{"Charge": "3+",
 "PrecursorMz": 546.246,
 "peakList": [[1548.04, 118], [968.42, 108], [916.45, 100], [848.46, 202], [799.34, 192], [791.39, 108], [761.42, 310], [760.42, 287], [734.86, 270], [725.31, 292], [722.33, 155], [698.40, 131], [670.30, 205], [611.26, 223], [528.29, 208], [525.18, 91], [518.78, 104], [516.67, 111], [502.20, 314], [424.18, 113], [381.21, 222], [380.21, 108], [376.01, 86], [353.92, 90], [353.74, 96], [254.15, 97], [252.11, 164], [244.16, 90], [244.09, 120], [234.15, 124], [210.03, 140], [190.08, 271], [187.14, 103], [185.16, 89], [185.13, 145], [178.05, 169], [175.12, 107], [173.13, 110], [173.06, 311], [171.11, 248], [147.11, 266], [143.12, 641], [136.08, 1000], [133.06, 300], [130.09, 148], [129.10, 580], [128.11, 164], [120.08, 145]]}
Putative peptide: (+57.02)-GHYSPAEINDDFSK (prob. 0.40); else GH(+57.02)YSPAEINDDFSK (prob. 0.35)
Fragment matches under the best match:
- 147.11: y1 +K
- 234.15: y2 +S
- 381.21: y3 +F
- 611.26: y5 +DD
- 725.31: y6 +N
- 252.11: b2 +(+57.02)-GH
- 502.20: b4 +YS
- 670.30: b6 +PA
- 799.34: b7 +E
- 129.10: y1-H2O
- 130.09: y1-NH3
- 120.08: imm. F
- 136.08: imm. Y

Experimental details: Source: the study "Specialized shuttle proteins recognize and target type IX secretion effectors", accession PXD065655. Organism: Flavobacterium johnsoniae. The sample: strain: CJ1827 (streptomycin-resistant derivative of ATCC 17061); material: cell lysate; medium: Casitone Yeast Extract (CYE); extract: anti-GFP co-immunoprecipitation after DSSO cross-linking. Digestion: trypsin. Measured on Q Exactive Plus. Fragments with a clear isotope pattern were recalculated as singly charged ions.